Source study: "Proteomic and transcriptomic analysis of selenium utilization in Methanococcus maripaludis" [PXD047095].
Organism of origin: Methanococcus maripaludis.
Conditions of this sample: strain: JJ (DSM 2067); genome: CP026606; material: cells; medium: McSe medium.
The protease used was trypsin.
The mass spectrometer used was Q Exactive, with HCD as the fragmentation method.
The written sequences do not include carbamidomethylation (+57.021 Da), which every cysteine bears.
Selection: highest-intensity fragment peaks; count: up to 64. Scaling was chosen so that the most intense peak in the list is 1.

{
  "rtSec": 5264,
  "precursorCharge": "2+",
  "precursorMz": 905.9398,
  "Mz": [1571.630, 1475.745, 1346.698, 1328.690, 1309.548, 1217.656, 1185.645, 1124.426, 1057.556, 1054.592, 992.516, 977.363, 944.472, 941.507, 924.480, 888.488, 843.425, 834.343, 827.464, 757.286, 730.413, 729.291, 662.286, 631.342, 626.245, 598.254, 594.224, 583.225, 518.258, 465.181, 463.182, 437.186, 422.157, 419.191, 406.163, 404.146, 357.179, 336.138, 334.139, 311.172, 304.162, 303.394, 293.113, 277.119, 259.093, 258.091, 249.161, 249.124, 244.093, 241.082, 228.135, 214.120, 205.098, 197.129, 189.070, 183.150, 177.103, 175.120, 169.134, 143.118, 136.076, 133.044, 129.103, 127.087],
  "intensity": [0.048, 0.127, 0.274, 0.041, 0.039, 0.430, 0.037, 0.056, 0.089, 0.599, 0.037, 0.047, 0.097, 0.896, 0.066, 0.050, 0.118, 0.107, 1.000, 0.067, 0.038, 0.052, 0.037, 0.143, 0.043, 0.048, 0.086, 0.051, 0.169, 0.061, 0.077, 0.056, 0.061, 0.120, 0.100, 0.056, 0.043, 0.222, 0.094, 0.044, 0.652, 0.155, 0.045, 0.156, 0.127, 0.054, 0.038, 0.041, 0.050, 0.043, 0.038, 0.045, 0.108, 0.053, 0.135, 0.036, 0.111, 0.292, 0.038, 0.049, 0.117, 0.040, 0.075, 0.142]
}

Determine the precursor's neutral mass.
1809.865 Da, found by subtracting 1.00728 from the m/z and multiplying the difference by 2.

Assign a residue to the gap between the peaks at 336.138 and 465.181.
With a residue mass of 129.043, glutamate (E) matches the gap of 129.043.

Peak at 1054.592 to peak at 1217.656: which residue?
Gap of 163.064 observed, consistent with residue mass 163.063 for tyrosine (Y).

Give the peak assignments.
175.120  y1 +R
304.162  y2 +E
419.191  y3 +D
518.258  y4 +V
631.342  y5 +I
730.413  y6 +V
827.464  y7 +P
941.507  y8 +N
1054.592  y9 +I
1217.656  y10 +Y
1346.698  y11 +E
1475.745  y12 +E
189.070  b2 +MG
336.138  b3 +F
465.181  b4 +E
594.224  b5 +E
757.286  b6 +Y
924.480  y8-NH3
1328.690  y11-H2O
437.186  a4
729.291  a6
169.134  int(PV-CO)
177.103  int(GF-CO)
197.129  int(PV)
205.098  int(GF)
228.135  int(IN)
241.082  int(EE-H2O)
249.124  int(FE-CO)
259.093  int(EE)
277.119  int(FE)
293.113  int(EY)
311.172  int(NPV)
334.139  int(GFE)
404.146  int(EEY-H2O)
406.163  int(FEE)
422.157  int(EEY)
463.182  int(GFEE)
136.076  imm. Y

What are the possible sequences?
MGFEEYINPVIVDER - secure

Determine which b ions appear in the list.
b2, b3, b4, b5 and b6.

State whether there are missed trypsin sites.
No.

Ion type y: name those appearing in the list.
y1, y2, y3, y4, y5, y6, y7, y8, y9, y10, y11 and y12.

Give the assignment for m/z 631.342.
m/z: 631.342 | Ion: y5 | Description: the last 5 residues (IVDER), charge 1+